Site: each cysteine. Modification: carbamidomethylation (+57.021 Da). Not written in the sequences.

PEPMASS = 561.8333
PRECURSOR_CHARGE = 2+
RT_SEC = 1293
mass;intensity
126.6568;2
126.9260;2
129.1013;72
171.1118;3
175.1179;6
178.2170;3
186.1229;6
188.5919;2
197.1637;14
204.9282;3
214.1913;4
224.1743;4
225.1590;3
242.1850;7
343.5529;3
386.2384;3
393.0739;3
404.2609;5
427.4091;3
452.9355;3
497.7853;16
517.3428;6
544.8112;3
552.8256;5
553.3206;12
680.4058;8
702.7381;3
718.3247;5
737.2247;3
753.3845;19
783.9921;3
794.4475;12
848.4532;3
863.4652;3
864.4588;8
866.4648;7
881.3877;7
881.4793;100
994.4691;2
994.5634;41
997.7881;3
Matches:
* KISNYITRK (near certain, 99%)
Modifications: none
Calculated mass: 1121.6557 Da
Error: -3.2 ppm
Explained intensity: 73%
Bonds covered: 6 of 8
From protein: Heat shock protein Hsp90 (Fjoh_0260, A5FND0)
Residues: 349-357
Protein's organism: Flavobacterium johnsoniae
Order taken from the database: T7-K9
Labelled peaks: y3 = 404.2609, y4 = 517.3428, y5 = 680.4058, y6 = 794.4475, y7 = 881.4793, y8 = 994.5634, y8^2 = 497.7853, b2 = 242.1850, y1-H2O = 129.1013, y7-H2O = 863.4652, y7-NH3 = 864.4588, b2-H2O = 224.1743, b2-NH3 = 225.1590, a2 = 214.1913, precursor-H2O^2 = 552.8256, precursor-NH3^2 = 553.3206

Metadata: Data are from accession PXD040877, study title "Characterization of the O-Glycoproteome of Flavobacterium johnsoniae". This one is from Flavobacterium johnsoniae UW101. Recorded for this sample: strain: UW101; extract: SDS-PAGE gel bands, trypsin digest. Cleaved with trypsin. The mass spectrometer used for acquisition was Orbitrap Fusion Lumos.